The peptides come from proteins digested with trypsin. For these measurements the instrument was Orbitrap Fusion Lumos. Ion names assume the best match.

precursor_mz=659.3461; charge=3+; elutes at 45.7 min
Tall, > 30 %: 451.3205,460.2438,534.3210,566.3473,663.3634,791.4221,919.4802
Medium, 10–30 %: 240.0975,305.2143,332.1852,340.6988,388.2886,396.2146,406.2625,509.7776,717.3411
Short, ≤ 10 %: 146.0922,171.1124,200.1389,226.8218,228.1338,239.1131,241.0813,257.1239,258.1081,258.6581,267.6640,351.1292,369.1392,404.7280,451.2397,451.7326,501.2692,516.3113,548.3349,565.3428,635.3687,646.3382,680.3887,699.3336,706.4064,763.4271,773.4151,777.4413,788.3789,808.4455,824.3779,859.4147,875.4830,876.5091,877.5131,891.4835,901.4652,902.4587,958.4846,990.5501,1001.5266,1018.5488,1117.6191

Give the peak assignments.
451.3205: y1 | 566.3473: y2 | 717.3411: y3 | 788.3789: y4 | 859.4147: y5 | 958.4846: y6 | 406.2625: b1 | 534.3210: b2 | 663.3634: b3 | 791.4221: b4 | 919.4802: b5 | 1018.5488: b6 | 1117.6191: b7 | 548.3349: y2-H2O | 699.3336: y3-H2O | 516.3113: b2-H2O | 646.3382: b3-NH3 | 773.4151: b4-H2O | 901.4652: b5-H2O | 902.4587: b5-NH3 | 1001.5266: b6-NH3 | 635.3687: a3 | 763.4271: a4 | 891.4835: a5 | 990.5501: a6 | 171.1124: internal-VA | 200.1389: internal-QV-CO | 228.1338: internal-QV | 240.0975: internal-QE-H2O | 257.1239: internal-QQ | 258.1081: internal-QE | 305.2143: whole tag

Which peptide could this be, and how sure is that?
1. [TMTpro]-TQEQQVVAAC[Trioxidation]DK[TMTpro] - probable

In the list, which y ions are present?
y1, y2, y3, y4, y5 and y6.